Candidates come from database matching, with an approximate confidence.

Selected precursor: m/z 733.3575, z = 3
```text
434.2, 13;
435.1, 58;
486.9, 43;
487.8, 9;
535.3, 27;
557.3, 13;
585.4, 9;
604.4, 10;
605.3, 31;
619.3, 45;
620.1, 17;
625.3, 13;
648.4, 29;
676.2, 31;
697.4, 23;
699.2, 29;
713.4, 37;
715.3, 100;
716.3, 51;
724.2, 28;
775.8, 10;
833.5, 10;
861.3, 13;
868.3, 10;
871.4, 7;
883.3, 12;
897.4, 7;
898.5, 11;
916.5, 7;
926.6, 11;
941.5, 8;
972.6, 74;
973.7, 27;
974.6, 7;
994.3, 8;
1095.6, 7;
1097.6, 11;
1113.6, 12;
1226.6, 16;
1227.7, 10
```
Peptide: SC(cam)TEFIC(cam)NTLPQVITTSAR (fairly high, 90%)
Formula: C92H152N26O32S2
Matched intensity: 38%
Bonds covered: 8 of 18
Protein: Essential for maintenance of the cell wall protein 1 (EMW1, P42842)
Species: Saccharomyces cerevisiae
Neutral mass: 2197.051 Da
Order taken from the database: S1-E4, I6-C7, N8-T9, P11-V13, T16-R19
Peak labels: 972.6: y9+ | 486.9: y9++ | 648.4: y6+ | 535.3: y5+ | 973.7: y9+ 13C | 1226.6: b10+ | 434.2: y4+ | 625.3: b5+ | 861.3: y15++ | 557.3: b9++ | 1113.6: b9+ | 883.3: b15++ | 898.5: b7+ | 1227.7: b10+ 13C | 775.8: b13++ | 916.5: y16-H2O++ | 1095.6: b9-H2O+

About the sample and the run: The sample was prepared from Saccharomyces cerevisiae. Conditions of this sample: material: Snf2-GFP affinity purification; extract: GFP nanobody pull-down, in-gel trypsin digest. Digestion protease: trypsin. The spectra were recorded on Orbitrap Fusion. MS2 resolution: low (0.5 m/z tolerance).